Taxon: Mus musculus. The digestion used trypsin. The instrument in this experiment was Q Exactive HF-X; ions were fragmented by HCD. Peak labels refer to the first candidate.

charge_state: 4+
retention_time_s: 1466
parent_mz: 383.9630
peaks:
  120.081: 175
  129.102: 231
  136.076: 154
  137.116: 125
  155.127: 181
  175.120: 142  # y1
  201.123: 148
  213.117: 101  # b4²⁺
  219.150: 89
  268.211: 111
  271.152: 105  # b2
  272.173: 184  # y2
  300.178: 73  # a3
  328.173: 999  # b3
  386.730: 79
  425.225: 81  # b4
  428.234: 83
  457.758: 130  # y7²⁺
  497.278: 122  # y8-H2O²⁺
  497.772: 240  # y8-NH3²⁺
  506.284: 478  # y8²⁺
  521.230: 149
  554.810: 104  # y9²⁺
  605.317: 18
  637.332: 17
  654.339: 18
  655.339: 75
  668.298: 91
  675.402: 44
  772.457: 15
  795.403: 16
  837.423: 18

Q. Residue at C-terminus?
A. That is arginine (R).

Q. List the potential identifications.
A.
  NRGPPPSWGRRPR (prob. 0.99)